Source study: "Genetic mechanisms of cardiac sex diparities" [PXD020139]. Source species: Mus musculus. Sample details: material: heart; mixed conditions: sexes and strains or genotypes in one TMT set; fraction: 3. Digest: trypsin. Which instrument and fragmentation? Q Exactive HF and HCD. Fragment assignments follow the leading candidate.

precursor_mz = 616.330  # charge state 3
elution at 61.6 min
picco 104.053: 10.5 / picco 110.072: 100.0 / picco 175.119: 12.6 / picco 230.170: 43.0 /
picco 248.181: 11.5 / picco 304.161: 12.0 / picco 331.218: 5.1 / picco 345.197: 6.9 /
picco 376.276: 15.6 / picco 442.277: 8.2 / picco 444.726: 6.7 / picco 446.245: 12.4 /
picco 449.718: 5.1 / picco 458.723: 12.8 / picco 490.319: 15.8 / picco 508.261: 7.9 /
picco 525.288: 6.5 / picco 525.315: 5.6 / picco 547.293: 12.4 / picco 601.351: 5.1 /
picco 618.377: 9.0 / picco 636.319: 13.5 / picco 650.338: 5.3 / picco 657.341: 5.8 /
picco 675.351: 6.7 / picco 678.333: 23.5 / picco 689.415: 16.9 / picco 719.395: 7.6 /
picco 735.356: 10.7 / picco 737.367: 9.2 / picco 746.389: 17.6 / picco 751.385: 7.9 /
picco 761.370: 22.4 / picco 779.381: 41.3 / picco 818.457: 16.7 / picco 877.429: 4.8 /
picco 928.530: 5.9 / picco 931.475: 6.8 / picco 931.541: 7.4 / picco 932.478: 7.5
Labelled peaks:
ion	m/z
y(1) +K(+229.16)	376.276
y(2) +N	490.319
y(3) +Q	618.377
y(4) +A	689.415
y(5) +E	818.457
y(6) +L	931.541
b(1) +(+229.16)-T	331.218
b(2) +D	446.245
b(3) +T	547.293
b(4) +M	678.333
b(5) +T	779.381
b(6)^2+ +H	458.723
y(3)-NH3	601.351
b(5)-H2O	761.370
b(6)-H2O^2+	449.718
a(4)	650.338
a(5)	751.385
M immonium	104.053
H immonium	110.072
cleaved tag	230.170
Potential peptides:
1. (+229.16)-TDTMTHLEAQNK(+229.16) (99%)
Bonds covered: 11 of 11; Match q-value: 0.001; Residues whose order the peaks leave open: none